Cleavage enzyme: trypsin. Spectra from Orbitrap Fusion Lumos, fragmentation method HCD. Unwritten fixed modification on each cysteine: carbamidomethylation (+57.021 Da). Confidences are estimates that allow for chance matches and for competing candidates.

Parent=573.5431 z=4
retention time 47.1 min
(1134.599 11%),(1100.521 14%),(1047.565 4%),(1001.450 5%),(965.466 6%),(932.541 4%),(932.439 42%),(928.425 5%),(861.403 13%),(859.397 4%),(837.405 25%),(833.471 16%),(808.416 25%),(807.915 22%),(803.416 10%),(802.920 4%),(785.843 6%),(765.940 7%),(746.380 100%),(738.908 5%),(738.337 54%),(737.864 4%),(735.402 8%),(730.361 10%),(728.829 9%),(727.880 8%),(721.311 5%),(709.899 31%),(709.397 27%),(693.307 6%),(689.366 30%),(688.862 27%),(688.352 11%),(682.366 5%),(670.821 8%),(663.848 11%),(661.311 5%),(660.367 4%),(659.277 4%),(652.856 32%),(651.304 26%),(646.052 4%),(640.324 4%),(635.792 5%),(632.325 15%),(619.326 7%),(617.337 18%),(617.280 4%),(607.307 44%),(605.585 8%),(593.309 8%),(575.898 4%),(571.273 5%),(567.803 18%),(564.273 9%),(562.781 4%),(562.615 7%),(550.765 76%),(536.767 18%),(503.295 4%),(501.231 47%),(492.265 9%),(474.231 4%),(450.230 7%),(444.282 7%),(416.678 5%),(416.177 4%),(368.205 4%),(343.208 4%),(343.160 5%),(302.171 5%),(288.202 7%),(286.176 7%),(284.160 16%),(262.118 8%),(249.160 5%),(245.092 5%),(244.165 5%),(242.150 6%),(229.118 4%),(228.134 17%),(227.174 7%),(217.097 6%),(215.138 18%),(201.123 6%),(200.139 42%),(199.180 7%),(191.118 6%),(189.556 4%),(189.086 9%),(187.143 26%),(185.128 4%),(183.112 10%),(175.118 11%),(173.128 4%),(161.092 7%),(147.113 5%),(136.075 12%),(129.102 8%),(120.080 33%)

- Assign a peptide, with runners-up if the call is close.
  NQEHHNALGVILQVSSNSTSR (near certain, 99%)

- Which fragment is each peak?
  y_1 = 175.118; y_4 = 450.230; y_5 = 564.273; y_6 = 651.304; y_7 = 738.337; y_8 = 837.405; y_9 = 965.466; b_7²⁺ = 416.177; b_9 = 1001.450; b_9²⁺ = 501.231; b_10 = 1100.521; b_10²⁺ = 550.765; b_11²⁺ = 607.307; b_12²⁺ = 663.848; b_13²⁺ = 727.880; y_7-NH3 = 721.311; y_9-H2O²⁺ = 474.231; ALG internal = 242.150

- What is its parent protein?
  Superkiller complex protein 2 (SKIC2, Q15477), residues 849 to 869.

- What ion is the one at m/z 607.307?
  That peak, m/z 607.307, is b_11²⁺: the first 11 residues (NQEHHNALGVI), charge 2+.

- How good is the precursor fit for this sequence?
  Theoretical m/z = 573.5426, thus error = +0.8 ppm.

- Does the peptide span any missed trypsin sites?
  Missed sites: 0.